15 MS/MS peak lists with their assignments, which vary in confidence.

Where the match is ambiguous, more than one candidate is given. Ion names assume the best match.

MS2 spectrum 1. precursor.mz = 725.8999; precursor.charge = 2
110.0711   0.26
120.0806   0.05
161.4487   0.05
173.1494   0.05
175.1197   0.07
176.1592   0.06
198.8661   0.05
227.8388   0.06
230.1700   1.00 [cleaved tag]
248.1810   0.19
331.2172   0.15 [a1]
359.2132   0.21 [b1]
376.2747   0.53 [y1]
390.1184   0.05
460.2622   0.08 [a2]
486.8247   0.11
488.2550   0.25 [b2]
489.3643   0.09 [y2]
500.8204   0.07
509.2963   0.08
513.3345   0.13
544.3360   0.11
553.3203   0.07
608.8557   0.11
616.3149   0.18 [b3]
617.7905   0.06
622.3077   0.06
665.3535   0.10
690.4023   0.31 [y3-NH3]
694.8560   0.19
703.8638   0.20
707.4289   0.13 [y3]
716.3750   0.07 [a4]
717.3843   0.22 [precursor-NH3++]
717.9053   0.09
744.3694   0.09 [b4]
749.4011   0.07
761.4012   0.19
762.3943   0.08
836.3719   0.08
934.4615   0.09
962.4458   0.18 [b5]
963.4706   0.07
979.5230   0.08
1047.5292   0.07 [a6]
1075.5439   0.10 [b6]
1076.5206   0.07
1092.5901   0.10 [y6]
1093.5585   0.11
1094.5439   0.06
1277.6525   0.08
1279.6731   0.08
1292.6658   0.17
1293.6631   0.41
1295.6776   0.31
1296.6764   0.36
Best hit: (tmt)-EEQQW(diox)IK(tmt)
Conf.: 90%
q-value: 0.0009

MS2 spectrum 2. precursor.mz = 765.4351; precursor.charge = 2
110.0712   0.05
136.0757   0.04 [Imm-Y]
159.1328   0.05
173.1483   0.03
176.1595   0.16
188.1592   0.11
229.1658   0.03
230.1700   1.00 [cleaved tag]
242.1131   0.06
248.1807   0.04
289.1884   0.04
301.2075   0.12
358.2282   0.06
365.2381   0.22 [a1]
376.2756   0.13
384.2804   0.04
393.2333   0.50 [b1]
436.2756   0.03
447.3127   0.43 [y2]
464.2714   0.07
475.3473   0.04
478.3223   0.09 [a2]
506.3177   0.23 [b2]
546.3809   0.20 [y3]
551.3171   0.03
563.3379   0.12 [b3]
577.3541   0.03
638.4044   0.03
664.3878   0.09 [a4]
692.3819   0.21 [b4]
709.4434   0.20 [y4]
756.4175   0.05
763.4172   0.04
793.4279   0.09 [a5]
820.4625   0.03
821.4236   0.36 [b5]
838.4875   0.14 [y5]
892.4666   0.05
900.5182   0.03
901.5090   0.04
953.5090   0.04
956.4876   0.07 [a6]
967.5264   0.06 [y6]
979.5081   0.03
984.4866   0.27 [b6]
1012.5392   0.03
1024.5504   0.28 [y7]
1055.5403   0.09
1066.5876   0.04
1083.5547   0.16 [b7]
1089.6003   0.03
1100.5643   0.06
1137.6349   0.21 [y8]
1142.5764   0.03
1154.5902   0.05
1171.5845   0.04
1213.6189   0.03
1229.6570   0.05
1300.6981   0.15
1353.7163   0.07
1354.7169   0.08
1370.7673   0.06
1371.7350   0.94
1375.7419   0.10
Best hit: (tmt)-YLGEEYVK(tmt)A
Conf.: 99%
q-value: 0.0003 | Specificity: one end was not made by the enzyme

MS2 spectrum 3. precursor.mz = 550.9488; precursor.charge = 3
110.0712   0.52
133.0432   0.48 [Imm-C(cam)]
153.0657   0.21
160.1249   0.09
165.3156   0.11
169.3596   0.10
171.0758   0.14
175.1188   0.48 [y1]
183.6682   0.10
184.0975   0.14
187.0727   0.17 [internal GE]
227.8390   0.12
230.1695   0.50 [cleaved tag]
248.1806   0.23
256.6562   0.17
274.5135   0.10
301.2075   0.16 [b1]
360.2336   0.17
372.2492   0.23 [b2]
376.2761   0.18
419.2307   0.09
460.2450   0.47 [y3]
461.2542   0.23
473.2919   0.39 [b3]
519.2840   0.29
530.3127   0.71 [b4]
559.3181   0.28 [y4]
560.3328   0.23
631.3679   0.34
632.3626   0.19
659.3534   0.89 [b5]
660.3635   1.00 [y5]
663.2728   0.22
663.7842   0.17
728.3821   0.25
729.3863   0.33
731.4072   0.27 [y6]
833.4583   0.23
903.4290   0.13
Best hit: (tmt)-AATGEC(cam)TATVGK(succ)R
Conf.: 85%
Could also be: none of these (confidence 15%)
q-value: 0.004

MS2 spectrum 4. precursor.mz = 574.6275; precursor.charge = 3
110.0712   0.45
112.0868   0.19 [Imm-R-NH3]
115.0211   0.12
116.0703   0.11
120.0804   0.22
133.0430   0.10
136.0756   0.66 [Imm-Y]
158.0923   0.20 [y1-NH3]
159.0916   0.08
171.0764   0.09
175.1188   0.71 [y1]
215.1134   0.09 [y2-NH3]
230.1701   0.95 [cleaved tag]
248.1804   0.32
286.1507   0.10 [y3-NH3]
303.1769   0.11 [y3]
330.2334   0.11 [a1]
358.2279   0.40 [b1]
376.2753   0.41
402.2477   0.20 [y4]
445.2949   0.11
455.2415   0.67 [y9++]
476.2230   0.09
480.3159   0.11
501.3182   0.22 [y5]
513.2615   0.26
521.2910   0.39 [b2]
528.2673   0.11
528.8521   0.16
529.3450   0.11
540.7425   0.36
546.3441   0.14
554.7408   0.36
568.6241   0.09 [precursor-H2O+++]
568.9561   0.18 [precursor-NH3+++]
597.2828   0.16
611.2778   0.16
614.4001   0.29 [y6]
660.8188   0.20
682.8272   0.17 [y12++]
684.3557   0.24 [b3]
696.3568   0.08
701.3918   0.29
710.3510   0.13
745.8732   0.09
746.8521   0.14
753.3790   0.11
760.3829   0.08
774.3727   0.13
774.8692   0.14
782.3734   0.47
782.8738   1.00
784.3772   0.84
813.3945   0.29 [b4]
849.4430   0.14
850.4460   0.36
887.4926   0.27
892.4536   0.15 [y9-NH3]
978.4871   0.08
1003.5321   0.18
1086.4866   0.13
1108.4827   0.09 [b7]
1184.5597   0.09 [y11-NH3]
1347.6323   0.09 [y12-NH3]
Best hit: (tmt)-QYYEGSEIVVAGR and a sodium ion in place of a proton (+21.982 Da), position not fixed by the fragments
Conf.: 90%

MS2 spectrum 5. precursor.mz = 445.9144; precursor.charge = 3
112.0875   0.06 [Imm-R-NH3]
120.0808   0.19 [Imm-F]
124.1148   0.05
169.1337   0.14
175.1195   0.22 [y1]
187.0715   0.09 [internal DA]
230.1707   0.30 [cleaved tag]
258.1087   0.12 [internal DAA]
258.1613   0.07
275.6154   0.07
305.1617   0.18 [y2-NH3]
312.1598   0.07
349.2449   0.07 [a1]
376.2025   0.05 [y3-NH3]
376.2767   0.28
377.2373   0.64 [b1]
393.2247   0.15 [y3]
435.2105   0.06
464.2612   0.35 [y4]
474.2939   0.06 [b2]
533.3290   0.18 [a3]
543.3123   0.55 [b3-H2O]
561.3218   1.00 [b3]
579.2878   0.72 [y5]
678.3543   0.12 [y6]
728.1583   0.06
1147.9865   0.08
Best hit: (tmt)-FPSPVDAAFR
Conf.: 99%
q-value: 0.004 | Specificity: one end was not made by the enzyme

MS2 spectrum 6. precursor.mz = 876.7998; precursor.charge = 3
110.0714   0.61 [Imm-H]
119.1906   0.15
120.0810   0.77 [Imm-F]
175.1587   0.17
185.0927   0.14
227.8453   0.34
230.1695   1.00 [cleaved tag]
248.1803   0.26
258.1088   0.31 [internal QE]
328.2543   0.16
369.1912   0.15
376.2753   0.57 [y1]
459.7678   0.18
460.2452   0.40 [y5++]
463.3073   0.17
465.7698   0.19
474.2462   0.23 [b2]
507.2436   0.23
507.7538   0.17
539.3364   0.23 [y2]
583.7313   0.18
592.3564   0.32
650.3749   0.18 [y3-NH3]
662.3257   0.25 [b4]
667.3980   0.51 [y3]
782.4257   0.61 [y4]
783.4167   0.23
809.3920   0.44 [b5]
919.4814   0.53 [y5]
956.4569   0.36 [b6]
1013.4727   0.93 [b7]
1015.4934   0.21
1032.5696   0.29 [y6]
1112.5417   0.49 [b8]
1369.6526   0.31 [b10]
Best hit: (tmt)-EDTSFFGVQEIIIHDQYK(tmt) as its M+1 isotope
Conf.: 99%
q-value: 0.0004

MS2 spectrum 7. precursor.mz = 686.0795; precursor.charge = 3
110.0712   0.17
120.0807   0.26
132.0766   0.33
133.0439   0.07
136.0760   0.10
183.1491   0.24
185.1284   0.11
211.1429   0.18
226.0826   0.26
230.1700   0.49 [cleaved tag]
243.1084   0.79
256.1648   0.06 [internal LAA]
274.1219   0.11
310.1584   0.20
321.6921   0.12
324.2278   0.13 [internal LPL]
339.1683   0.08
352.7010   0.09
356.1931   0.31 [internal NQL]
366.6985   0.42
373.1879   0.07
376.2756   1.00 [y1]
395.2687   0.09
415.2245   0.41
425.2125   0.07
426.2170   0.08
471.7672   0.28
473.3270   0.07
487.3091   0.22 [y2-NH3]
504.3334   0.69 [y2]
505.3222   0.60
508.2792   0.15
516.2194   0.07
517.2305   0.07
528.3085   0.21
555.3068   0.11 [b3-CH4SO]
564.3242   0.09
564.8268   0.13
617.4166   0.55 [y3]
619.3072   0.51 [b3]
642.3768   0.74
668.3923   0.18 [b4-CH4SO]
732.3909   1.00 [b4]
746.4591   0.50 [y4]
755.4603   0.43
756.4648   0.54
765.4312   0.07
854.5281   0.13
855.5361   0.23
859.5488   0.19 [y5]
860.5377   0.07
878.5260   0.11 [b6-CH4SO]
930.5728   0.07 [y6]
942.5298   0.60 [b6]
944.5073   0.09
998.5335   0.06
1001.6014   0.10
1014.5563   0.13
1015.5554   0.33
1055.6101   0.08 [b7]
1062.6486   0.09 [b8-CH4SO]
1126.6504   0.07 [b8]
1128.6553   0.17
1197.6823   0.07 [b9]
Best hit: (tmt)-M(ox)NQLPLLAAIEIQK(tmt)
Conf.: 99%
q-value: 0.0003 | Specificity: one end was not made by the enzyme

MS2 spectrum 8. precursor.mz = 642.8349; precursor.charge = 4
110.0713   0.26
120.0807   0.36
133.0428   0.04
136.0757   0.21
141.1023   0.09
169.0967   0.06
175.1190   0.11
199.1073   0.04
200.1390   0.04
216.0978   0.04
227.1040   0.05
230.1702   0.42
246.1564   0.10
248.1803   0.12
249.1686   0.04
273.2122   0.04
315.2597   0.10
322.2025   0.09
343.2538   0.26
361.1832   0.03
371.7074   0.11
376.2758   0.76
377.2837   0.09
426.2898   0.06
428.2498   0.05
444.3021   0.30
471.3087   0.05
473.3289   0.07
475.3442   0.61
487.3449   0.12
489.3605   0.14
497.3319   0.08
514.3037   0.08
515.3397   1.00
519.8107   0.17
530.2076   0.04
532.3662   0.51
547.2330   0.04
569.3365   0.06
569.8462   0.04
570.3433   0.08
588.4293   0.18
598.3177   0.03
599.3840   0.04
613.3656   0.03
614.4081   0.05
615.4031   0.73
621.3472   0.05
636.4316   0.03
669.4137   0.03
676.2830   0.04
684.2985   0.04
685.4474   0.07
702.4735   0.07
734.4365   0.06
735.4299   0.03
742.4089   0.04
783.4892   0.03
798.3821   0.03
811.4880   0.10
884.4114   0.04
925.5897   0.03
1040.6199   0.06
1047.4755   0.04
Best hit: no confident match

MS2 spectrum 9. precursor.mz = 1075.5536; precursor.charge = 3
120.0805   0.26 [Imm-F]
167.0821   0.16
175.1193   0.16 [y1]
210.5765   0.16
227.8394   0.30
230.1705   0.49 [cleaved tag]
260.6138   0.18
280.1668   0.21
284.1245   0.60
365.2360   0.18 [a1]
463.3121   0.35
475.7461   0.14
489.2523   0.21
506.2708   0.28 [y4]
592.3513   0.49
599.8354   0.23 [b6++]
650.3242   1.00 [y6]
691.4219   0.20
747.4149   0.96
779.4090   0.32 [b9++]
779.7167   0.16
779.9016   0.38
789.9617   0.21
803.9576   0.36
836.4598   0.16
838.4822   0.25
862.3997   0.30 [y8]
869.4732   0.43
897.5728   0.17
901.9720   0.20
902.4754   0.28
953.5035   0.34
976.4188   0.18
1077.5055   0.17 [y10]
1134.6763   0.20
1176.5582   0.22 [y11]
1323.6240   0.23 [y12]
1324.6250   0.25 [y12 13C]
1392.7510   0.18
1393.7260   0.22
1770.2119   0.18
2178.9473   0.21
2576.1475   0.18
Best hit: (tmt)-YFK(tmt)P(ox)GMPFDLMVFVTNPDGSPAYR as its M+1 isotope
Conf.: 60%
Could also be: (tmt)-YFK(tmt)PGM(ox)PFDLMVFVTNPDGSPAYR as its M+1 isotope (confidence 30%)

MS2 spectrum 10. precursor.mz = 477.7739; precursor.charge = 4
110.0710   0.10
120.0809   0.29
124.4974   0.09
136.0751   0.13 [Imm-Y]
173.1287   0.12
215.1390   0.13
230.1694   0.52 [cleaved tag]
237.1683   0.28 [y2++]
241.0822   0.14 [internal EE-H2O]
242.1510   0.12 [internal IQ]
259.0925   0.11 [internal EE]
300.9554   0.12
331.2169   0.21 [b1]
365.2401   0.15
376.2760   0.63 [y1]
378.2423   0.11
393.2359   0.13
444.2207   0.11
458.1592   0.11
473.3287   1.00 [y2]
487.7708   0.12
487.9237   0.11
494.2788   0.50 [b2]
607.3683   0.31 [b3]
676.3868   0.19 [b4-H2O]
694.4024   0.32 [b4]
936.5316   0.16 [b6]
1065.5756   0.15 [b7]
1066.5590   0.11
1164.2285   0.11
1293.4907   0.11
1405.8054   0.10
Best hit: (tmt)-TYLSIEEIQEPK(tmt)
Conf.: 99%
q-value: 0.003 | Specificity: one end was not made by the enzyme

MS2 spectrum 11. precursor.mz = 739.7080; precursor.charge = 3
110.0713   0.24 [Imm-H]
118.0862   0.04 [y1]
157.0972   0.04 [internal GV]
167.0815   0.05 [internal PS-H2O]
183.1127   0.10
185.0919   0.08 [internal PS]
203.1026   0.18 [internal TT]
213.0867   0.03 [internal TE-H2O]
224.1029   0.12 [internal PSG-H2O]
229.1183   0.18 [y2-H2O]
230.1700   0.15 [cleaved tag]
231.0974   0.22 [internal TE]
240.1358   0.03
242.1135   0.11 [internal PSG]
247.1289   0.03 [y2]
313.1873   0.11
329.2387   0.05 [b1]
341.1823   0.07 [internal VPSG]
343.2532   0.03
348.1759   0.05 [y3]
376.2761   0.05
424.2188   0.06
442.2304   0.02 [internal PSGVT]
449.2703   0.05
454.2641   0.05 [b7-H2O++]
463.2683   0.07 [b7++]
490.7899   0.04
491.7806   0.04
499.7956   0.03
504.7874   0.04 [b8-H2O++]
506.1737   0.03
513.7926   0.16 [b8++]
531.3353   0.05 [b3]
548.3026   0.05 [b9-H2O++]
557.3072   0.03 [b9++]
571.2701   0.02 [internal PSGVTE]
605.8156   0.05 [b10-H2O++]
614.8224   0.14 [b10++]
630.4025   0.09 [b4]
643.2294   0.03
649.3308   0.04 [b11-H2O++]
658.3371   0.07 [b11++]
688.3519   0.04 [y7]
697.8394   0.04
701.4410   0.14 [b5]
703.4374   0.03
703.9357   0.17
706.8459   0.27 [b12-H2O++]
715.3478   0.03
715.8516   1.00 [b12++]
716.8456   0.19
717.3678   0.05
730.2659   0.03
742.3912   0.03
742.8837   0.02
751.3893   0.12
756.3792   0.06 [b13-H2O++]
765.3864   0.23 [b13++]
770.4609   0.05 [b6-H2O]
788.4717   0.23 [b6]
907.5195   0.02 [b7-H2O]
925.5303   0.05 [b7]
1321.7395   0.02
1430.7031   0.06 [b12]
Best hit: (tmt)-VTTVASHTSDSDVPSGVTEV
Conf.: 99%
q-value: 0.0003 | Specificity: one end was not made by the enzyme

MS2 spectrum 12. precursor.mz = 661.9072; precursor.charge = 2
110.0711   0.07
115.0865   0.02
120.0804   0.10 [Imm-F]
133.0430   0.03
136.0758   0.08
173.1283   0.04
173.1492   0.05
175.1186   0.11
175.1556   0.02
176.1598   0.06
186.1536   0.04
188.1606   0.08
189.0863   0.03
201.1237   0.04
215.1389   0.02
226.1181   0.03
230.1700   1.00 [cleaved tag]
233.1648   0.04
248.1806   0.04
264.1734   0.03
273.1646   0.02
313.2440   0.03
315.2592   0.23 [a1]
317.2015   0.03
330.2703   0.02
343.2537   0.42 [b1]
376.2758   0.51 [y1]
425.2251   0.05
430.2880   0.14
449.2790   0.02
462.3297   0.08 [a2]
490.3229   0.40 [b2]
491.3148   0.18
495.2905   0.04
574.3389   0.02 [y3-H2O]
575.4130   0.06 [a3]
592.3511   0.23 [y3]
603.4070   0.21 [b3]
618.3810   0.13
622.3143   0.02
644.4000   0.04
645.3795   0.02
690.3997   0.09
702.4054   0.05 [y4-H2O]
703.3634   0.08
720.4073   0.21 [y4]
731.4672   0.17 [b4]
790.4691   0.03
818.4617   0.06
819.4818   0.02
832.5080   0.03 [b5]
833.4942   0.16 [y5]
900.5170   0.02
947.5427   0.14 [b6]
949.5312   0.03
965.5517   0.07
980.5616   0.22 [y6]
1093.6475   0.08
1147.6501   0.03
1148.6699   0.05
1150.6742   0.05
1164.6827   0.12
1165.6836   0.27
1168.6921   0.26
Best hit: (tmt)-LFIQTDK(tmt)
Conf.: 99%
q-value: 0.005 | Specificity: one end was not made by the enzyme

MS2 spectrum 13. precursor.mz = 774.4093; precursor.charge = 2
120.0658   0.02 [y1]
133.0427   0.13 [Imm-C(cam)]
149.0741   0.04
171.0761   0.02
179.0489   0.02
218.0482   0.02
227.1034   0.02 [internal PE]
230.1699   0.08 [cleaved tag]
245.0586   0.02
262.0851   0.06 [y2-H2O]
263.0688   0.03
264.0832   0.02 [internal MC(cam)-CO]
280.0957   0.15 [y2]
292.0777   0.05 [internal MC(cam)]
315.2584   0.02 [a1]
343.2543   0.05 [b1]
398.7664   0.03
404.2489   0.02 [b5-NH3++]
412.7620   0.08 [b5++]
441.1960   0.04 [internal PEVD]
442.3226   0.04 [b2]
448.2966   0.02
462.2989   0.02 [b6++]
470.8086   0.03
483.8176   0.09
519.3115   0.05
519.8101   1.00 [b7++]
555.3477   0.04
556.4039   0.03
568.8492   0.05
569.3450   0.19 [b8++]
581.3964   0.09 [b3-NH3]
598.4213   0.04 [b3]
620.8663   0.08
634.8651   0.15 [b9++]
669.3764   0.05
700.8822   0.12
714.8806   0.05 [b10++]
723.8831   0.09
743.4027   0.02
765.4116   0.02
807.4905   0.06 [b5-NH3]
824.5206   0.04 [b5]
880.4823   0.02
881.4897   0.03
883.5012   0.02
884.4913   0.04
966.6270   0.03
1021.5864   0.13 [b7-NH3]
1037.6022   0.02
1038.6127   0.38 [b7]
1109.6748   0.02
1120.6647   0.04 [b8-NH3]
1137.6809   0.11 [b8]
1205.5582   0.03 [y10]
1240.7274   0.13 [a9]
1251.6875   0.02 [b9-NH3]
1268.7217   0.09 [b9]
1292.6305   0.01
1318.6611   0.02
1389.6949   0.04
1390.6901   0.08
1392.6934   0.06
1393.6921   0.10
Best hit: (tmt)-LVRPEVDVMC(cam)T
Conf.: 99%
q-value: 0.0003 | Specificity: one end was not made by the enzyme

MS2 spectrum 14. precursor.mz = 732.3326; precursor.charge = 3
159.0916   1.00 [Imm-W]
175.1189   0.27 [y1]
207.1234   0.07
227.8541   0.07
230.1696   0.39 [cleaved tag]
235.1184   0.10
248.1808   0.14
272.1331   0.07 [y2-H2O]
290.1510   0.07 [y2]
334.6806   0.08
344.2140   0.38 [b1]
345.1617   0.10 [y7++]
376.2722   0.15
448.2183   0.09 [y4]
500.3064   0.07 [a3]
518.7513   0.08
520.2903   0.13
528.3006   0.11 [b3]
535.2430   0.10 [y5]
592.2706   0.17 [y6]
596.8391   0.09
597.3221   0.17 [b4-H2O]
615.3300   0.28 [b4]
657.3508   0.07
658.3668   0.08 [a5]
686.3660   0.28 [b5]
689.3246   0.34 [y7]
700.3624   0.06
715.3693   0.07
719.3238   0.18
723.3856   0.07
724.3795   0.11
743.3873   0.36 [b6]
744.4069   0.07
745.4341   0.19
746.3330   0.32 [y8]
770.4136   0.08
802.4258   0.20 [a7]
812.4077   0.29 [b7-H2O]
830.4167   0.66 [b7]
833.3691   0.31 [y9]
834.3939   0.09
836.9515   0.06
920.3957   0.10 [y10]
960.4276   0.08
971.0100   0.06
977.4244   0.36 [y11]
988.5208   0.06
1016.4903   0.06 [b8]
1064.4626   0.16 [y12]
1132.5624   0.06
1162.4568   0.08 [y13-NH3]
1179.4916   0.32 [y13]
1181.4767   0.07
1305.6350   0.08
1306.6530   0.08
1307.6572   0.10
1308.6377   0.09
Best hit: (tmt)-NPSSAGSWN(deam)SGSSGPGSTGN(deam)R
Conf.: 98%
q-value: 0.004

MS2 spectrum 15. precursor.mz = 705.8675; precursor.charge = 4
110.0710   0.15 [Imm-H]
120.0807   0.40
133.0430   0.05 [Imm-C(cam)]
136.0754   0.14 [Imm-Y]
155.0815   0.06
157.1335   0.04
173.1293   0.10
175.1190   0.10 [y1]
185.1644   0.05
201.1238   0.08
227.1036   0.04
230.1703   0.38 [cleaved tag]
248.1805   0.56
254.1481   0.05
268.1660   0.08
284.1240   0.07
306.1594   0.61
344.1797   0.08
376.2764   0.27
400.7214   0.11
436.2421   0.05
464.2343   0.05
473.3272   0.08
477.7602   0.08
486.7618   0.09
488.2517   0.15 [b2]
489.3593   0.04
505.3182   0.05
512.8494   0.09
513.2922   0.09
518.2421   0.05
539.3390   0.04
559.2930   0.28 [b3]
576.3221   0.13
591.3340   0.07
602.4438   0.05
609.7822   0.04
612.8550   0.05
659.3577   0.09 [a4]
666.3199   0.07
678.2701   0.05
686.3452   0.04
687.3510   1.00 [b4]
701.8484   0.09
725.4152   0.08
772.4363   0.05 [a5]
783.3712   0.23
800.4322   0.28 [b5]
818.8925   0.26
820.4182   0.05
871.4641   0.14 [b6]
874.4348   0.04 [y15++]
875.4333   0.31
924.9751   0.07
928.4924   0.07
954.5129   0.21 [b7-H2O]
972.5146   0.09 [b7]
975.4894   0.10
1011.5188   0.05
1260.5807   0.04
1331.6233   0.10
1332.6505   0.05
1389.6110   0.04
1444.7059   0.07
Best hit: (tmt)-EEAQLATVLAYALSSHC(cam)PDMRAR as its M+2 isotope
Conf.: 85%
Could also be: none of these (confidence 15%)
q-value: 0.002

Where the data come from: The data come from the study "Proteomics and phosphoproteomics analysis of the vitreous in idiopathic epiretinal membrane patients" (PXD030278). This one is from Homo sapiens. Conditions of this sample: material: vitreous humor. Digestion was done with trypsin. Acquisition details: instrument Orbitrap Exploris 480, fragmentation HCD.